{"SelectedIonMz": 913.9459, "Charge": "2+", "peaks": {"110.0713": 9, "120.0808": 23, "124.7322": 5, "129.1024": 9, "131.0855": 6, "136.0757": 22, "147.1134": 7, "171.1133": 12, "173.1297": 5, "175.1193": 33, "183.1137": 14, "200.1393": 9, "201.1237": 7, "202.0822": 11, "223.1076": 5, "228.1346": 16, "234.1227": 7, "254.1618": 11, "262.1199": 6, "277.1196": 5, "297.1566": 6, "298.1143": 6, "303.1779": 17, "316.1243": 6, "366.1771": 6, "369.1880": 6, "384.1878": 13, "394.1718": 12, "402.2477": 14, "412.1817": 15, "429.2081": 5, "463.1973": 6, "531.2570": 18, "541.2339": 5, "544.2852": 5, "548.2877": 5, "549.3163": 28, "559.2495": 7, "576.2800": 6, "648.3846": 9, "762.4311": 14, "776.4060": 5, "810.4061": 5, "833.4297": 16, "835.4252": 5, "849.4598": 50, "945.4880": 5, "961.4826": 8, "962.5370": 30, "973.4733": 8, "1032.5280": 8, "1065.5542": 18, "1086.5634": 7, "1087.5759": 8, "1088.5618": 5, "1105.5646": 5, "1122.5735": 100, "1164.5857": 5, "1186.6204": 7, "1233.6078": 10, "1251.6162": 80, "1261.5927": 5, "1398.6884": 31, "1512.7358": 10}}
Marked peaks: 175.1193 [y1]; 303.1779 [y2]; 402.2477 [y3]; 549.3163 [y4]; 648.3846 [y5]; 762.4311 [y6]; 849.4598 [y7]; 962.5370 [y8]; 1065.5542 [y9]; 1122.5735 [y10]; 1251.6162 [y11]; 1398.6884 [y12]; 1512.7358 [y13]; 171.1133 [b2]; 228.1346 [b3]; 429.2081 [b5]; 576.2800 [b6]; 1233.6078 [y11-H2O]; 297.1566 [b4-H2O]; 412.1817 [b5-NH3]; 559.2495 [b6-NH3]; 200.1393 [a3]; 548.2877 [a6]; 173.1297 [internal-IS-CO]; 183.1137 [internal-IS-H2O]; 201.1237 [internal-IS]; 202.0822 [internal-SN]; 234.1227 [internal-NF-CO]; 262.1199 [internal-NF]; 277.1196 [internal-FE]; 316.1243 [internal-GGSN]; 120.0808 [Imm-F]
Plausible peptides:
1) LGGSNFEGCISNVFVQR (prob. 99%)
Molecular formula: C79H123N23O25S; Theoretical neutral mass: 1825.8781 Da; Error: -0.5 ppm; Intensity explained: 71%; Cleavages seen: 15 of 16; Protein match: Laminin subunit alpha-3 (LAMA3, Q16787); Observed mass: 1825.877 Da; Order not shown by the fragments: L1-G2

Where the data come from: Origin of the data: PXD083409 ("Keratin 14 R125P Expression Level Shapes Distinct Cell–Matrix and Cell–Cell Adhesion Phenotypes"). The sample was prepared from Homo sapiens. The study asks how the expression level of the dominant keratin 14 R125P mutation, which causes epidermolysis bullosa simplex, reshapes the adhesome and matrisome. Integrin adhesion complexes were isolated from isogenic human keratinocyte lines expressing defined ratios of wild-type and mutant K14 and quantified by label-free spectral-count proteomics. Recorded for this sample: material: integrin adhesion complexes from keratinocytes; time: 72 h culture; extract: DTBP-crosslinked integrin adhesion complex isolation, in-gel trypsin digestion. Digestion protease: trypsin. Recorded on Q Exactive HF.